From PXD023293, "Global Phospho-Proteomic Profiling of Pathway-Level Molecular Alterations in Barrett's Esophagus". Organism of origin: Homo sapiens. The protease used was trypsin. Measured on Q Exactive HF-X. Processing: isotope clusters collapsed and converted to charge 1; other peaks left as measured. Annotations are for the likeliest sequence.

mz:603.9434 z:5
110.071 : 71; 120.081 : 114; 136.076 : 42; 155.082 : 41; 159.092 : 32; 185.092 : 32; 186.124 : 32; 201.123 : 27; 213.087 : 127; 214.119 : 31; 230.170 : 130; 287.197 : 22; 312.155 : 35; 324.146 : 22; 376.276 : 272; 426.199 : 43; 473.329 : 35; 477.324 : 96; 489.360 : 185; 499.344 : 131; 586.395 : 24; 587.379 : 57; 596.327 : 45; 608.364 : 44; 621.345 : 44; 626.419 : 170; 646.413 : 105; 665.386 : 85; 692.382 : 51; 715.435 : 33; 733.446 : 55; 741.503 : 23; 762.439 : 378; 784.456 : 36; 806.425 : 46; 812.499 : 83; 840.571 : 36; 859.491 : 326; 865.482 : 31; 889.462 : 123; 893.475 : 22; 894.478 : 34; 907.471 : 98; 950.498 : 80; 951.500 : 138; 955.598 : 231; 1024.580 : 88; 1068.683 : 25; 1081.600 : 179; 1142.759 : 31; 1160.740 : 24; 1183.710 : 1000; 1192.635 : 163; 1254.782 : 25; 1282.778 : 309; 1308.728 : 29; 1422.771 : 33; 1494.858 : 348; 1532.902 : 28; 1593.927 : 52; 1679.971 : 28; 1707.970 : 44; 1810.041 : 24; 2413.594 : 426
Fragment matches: 376.276 y_1; 489.360 y_2; 626.419 y_3; 812.499 y_4; 1024.580 y_6; 1081.600 y_7; 1308.728 y_9; 1422.771 y_10; 741.503 b_3; 840.571 b_4; 955.598 b_5; 1068.683 b_6; 1183.710 b_7; 1282.778 b_8; 1494.858 b_10; 1593.927 b_11; 1707.970 b_12; 1192.635 y_8-NH3; 596.327 y_8-H2O^2+; 1254.782 a_8; 1679.971 a_12; 155.082 internal GP; 185.092 internal PD-CO; 186.124 internal VN-CO; 213.087 internal PD; 214.119 internal VN; 312.155 internal DVP; 324.146 internal WH; 426.199 internal PDVN; 110.071 imm. H; 159.092 imm. W; 230.170 intact tag
Proposed peptide: [+229.1629]-GPK[+229.1629]VDIDVPDVNVQGPDWHLK[+229.1629], 0.99
Precursor mass error: +0.3 ppm; Bonds covered: 15 of 20; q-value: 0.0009; Protein's organism: Homo sapiens; Order taken from the database: G1-K3, P9-D10, V13-Q14, P16-D17